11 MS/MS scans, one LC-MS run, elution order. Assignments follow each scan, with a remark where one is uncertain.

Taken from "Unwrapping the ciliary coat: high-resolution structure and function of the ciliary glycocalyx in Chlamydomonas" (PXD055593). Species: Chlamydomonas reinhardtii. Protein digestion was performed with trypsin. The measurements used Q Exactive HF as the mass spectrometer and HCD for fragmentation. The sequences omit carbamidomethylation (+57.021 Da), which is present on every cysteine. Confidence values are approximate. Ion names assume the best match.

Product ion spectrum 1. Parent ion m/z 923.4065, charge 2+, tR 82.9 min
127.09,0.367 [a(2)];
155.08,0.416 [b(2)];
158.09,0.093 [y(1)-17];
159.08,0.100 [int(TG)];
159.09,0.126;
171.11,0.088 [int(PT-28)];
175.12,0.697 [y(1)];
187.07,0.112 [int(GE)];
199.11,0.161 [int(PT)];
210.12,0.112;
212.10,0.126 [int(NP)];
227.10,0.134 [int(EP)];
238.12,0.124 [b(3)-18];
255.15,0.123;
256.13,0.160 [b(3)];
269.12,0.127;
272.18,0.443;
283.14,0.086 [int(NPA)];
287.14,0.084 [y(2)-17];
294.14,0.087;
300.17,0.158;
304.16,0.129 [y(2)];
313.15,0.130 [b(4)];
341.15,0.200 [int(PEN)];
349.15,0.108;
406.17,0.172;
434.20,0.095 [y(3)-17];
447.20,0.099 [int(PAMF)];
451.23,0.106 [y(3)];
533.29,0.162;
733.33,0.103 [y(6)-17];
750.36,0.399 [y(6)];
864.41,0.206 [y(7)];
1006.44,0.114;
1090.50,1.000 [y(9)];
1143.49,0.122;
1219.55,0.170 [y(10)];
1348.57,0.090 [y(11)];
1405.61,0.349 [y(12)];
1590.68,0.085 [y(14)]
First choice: GPTGQGEEPENPAMFER (99%)
Formula: C77H116N22O29S
Monoisotopic mass: 1844.7999 Da
Mass error: -0.8 ppm
Intensity explained: 76%

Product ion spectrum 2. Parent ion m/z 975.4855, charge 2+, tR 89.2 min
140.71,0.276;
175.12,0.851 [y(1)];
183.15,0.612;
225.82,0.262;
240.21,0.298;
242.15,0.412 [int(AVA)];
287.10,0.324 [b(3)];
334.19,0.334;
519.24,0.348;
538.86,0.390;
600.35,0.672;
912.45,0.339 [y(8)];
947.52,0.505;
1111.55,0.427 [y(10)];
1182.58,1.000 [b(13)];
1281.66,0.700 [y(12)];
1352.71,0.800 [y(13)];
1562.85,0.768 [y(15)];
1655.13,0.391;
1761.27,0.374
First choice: DGNTPLAVAAQSGHEEVVR (90%)
Formula: C81H132N26O30
Monoisotopic mass: 1948.9603 Da
Mass error: -2.0 ppm
Intensity explained: 56%

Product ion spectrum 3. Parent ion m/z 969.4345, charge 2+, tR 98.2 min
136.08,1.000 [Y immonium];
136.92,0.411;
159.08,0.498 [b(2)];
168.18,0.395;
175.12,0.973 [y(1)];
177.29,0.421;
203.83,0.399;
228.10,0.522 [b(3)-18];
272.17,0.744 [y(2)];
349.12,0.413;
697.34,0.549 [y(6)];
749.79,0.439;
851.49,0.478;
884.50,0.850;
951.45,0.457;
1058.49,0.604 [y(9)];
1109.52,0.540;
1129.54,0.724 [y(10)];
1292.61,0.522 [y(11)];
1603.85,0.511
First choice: SASVDDAYAFVDSNSHPR (90%)
Formula: C82H120N24O31
Monoisotopic mass: 1936.8551 Da
Mass error: -0.4 ppm
Intensity explained: 54%

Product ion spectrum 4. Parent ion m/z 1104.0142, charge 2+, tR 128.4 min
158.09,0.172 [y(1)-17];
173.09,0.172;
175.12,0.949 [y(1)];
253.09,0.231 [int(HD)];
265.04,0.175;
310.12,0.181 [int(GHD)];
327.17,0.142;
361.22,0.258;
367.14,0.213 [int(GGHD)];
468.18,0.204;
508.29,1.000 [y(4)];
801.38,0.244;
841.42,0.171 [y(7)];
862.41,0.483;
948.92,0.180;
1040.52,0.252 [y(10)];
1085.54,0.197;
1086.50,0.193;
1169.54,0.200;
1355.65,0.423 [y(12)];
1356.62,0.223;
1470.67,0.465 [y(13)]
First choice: LGVDTGGHDWEGAAFADAYVR (90%)
Formula: C98H139N27O32
Monoisotopic mass: 2206.0079 Da
Mass error: +2.7 ppm
Intensity explained: 60%

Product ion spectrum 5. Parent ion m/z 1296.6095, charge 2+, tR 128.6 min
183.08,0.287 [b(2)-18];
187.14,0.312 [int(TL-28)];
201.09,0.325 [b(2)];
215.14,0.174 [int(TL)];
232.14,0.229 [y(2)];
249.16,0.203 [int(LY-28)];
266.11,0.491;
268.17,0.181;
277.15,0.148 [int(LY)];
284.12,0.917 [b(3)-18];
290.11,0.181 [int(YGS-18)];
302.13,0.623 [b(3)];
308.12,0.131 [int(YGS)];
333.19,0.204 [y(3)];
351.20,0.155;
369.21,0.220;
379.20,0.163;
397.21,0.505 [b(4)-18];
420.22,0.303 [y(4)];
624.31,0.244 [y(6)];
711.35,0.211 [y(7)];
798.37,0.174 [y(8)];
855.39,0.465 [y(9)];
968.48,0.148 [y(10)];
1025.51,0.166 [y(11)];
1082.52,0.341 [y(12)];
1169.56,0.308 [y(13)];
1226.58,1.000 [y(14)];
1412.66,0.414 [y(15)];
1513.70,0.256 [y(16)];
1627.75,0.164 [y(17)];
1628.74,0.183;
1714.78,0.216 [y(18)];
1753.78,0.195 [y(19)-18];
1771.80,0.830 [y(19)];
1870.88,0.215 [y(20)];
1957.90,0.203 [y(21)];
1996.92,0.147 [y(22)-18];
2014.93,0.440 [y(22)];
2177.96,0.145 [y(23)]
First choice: EATLYGSVGSNTWGSGGLGSSGFSTGR (99%)
Formula: C110H166N32O41
Monoisotopic mass: 2591.1888 Da
Mass error: +6.0 ppm
Intensity explained: 89%

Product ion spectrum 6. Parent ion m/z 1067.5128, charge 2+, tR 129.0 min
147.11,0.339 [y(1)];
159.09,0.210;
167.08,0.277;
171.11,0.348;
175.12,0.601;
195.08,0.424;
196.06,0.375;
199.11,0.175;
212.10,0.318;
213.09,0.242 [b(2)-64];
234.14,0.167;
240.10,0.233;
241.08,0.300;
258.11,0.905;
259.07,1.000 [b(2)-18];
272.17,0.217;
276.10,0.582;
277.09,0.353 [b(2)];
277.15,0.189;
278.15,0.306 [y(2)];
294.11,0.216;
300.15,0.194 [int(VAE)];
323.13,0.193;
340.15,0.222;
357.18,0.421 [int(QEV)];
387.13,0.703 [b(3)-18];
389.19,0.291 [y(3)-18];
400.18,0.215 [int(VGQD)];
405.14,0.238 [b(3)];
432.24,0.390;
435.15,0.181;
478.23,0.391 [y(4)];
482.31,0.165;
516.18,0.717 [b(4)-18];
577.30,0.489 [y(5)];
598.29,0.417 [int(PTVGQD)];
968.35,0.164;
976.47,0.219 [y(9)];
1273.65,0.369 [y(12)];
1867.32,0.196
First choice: EM(+15.99)QEVLDPTVGQDVVAEMK (90%)
Formula: C89H148N22O34S2
Monoisotopic mass: 2132.9970 Da
Mass error: +6.6 ppm
Intensity explained: 49%

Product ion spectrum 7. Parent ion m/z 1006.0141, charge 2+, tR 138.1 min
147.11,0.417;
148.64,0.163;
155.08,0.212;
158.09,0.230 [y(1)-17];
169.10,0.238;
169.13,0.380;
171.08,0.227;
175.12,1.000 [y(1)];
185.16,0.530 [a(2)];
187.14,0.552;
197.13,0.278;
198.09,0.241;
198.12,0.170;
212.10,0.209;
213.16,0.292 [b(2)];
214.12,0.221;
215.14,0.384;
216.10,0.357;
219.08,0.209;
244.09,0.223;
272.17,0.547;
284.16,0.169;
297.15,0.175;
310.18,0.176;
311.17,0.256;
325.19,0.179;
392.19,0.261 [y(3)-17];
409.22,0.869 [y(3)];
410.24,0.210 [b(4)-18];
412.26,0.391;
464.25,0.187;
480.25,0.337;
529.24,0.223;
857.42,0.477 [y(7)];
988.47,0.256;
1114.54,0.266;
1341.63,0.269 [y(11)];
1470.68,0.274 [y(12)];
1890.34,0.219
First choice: LVNTLELNQEGYIDFSR (90%)
Formula: C89H139N23O30
Monoisotopic mass: 2010.0058 Da
Mass error: +3.9 ppm
Intensity explained: 36%

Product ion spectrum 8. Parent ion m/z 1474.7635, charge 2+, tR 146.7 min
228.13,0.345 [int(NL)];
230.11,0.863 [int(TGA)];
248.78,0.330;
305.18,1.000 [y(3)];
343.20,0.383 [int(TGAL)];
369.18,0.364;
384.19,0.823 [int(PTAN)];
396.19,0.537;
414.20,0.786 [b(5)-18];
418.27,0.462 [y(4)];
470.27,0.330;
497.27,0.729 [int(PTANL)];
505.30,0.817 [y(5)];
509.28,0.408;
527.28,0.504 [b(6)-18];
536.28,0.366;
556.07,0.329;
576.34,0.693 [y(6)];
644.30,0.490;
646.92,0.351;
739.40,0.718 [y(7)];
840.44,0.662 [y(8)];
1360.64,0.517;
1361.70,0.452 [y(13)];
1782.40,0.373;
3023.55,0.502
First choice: TTTGALSTTPTANLVSAGTYTVTYASIGTK (60%)

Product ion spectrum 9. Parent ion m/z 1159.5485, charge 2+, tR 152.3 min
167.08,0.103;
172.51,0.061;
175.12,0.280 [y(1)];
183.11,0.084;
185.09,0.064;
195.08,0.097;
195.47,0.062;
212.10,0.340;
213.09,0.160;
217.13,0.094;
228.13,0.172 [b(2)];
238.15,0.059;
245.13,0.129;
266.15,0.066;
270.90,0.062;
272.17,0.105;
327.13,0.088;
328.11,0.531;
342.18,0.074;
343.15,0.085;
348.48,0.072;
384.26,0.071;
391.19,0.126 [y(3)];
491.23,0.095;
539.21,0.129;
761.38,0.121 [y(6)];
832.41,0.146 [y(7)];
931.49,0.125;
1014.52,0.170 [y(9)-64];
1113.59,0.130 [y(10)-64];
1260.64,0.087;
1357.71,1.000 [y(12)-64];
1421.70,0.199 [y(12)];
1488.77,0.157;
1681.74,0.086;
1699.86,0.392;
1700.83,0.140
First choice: INPDDPNMPFVM(+15.99)VAIQESER (85%)
Formula: C99H156N26O34S2
Monoisotopic mass: 2317.0719 Da
Mass error: +4.6 ppm
Intensity explained: 39%

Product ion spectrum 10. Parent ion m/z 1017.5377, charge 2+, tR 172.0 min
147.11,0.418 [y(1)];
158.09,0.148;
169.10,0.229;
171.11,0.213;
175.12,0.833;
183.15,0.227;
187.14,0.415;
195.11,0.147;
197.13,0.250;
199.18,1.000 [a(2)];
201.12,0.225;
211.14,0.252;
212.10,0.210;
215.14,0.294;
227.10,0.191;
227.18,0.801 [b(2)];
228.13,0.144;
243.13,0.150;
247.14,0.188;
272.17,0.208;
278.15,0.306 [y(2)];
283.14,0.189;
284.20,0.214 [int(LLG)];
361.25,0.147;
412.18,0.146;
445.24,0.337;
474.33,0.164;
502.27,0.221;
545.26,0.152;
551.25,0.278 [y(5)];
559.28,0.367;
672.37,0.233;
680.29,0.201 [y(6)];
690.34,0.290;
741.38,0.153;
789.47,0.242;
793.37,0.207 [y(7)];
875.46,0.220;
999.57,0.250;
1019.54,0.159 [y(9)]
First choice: LLLGMSDGEVLLLEGTDMK (90%)
Formula: C88H152N20O30S2
Monoisotopic mass: 2033.0425 Da
Mass error: +9.0 ppm
Intensity explained: 33%

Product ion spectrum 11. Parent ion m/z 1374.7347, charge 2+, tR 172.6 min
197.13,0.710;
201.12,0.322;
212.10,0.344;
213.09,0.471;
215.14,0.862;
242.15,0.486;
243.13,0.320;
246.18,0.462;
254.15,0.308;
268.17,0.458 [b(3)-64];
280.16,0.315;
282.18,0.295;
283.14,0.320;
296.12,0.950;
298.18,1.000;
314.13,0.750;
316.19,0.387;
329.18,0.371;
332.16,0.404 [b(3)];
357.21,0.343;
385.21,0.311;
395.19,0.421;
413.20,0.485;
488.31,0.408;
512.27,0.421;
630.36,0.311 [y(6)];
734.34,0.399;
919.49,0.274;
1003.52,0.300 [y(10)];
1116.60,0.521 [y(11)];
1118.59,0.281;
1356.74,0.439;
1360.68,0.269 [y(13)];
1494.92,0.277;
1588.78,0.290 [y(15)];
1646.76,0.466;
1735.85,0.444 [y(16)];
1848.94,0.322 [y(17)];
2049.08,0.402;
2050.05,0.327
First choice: IAM(+15.99)TPAVSLLFEVEDLSQASPATVSR (90%)
Formula: C120H198N30O41S
Monoisotopic mass: 2747.4051 Da
Mass error: +18.1 ppm
Intensity explained: 19%